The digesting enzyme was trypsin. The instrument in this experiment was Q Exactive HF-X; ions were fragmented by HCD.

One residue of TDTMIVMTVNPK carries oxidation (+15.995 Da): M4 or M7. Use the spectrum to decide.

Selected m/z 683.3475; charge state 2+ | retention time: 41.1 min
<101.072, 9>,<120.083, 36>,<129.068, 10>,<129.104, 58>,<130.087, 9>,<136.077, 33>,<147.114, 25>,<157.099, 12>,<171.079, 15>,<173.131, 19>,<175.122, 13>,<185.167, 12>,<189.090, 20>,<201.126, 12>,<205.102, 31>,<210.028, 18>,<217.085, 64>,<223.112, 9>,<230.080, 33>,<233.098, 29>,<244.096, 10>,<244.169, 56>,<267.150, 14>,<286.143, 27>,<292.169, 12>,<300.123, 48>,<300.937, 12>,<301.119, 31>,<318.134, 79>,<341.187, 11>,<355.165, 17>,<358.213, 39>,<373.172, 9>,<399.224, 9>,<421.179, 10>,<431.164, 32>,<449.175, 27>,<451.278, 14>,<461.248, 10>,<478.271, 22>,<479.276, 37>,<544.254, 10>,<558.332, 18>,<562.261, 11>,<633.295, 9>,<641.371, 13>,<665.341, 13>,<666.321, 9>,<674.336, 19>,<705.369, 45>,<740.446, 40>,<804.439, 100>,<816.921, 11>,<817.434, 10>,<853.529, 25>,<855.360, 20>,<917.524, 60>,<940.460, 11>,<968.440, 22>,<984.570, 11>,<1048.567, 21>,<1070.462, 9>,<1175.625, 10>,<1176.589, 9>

Answer: M7 (TDTMIVM[Oxidation]TVNPK). It is M7, and not M4, that fits y6 at 705.369, y7 at 804.439 and y8 at 917.524.

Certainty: very high
Annotated peaks: 129.10 -> y1-H2O; 130.09 -> y1-NH3; 147.11 -> y1; 173.13 -> internal-TV-CO; 189.09 -> a2; 201.13 -> internal-TV; 205.10 -> internal-TM-CO; 217.09 -> b2; 233.10 -> internal-TM; 244.17 -> y2; 300.12 -> b3-H2O; 318.13 -> b3; 341.19 -> y3-NH3; 358.21 -> y3; 421.18 -> a4; 431.16 -> b4-H2O; 449.18 -> b4; 461.25 -> internal-IVM[Oxidation]T; 544.25 -> b5-H2O; 558.33 -> y5; 562.26 -> b5; 641.37 -> y6-CH4SO; 705.37 -> y6; 804.44 -> y7; 853.53 -> y8-CH4SO; 917.52 -> y8; 984.57 -> y9-CH4SO; 1048.57 -> y9